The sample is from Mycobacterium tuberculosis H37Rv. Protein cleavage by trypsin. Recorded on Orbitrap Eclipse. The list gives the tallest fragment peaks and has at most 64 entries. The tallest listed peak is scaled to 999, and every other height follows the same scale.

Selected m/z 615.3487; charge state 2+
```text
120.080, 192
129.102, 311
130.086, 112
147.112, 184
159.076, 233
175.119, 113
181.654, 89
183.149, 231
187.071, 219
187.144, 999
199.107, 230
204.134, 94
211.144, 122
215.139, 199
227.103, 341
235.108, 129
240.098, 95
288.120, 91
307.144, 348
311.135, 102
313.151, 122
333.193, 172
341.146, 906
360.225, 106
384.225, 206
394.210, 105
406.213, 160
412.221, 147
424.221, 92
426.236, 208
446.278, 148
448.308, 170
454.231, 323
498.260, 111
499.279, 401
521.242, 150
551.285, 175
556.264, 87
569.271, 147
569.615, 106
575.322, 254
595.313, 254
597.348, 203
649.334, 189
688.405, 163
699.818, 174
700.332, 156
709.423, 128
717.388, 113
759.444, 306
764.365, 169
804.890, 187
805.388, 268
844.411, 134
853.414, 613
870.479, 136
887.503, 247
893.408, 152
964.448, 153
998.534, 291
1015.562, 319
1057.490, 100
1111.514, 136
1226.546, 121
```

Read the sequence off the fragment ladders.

A neutral mass of 1228.683 Da follows from the precursor at m/z 615.3487 with charge 2+.

y series, reading in from the C-terminus, initial value water plus a proton (19.018):
y1 147.112: +128.094 = K
y2 333.193: +186.081 = W
y3 446.278: +113.085 = L/I
y4 575.322: +129.044 = E
y5 688.405: +113.083 = L/I
y6 759.444: +71.039 = A
y7 887.503: +128.059 = Q
y8 1015.562: +128.059 = Q
Beyond the last y ion, up to the whole peptide (MH+): 214.13 = possibly L/I + T (order not shown)

Together the steps give (214.13 Da)QQALELWK, with each open stretch written as its mass. Each L may be isoleucine.

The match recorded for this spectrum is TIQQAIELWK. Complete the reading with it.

- TI: calculated 214.132, observed 214.13
Total: 1228.682 Da calculated, 1228.683 Da from the precursor.

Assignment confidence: 99%
Peak assignments:
y1-H2O: 129.10
y1-NH3: 130.09
y1: 147.11
a2: 187.14
b2: 215.14
y2: 333.19
y3: 446.28
b4-NH3: 454.23
y8-H2O++: 499.28
y4: 575.32
y5: 688.41
y6: 759.44
y7-NH3: 870.48
y7: 887.50
y8-NH3: 998.53
y8: 1015.56